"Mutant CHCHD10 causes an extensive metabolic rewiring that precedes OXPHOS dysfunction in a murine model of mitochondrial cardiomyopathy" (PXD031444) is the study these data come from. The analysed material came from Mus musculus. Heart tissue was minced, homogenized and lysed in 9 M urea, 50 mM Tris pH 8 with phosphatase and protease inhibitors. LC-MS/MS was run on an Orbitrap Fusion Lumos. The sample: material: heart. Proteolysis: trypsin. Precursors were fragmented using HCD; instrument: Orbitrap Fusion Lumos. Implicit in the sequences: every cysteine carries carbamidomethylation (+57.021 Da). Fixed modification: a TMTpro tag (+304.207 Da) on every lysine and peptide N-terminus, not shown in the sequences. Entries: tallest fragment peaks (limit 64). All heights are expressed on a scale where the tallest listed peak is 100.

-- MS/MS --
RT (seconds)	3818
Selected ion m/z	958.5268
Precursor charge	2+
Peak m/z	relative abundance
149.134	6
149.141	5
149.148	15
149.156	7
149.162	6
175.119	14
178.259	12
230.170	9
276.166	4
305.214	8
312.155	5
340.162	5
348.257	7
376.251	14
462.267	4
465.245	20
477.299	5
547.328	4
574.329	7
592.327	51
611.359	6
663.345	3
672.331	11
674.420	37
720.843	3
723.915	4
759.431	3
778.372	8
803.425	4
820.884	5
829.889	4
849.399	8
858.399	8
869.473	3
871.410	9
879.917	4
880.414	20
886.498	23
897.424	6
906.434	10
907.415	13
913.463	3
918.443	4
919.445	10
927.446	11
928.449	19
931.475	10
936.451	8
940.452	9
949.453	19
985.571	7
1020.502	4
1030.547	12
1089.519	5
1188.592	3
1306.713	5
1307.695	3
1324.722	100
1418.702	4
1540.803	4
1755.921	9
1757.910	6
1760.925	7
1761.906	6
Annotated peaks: 175.12 (y1) | 462.27 (y4) | 674.42 (y6) | 886.50 (y8) | 985.57 (y9) | 1324.72 (y12) | 1540.80 (y14) | 376.25 (b1) | 477.30 (b2) | 592.33 (b3) | 803.43 (b5) | 931.48 (b6) | 1030.55 (b7) | 869.47 (y8-NH3) | 1306.71 (y12-H2O) | 1307.70 (y12-NH3) | 913.46 (b6-H2O) | 348.26 (a1) | 312.16 (int. VPD) | 340.16 (int. PNQ) | 305.21 (cleaved tag)
What it could be:
- ATDPNQVPDVISSIR (0.99)
Intensity explained: 48%
Backbone bonds with an ion: 9 of 14
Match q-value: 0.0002
Source protein: TBC1 domain family member 4 (Tbc1d4, Q8BYJ6)
Residues: 161-175
Neutral mass: 1915.039 Da
Residues the ladder does not order: P4-N5, P8-D9, V10-I11, S12-I14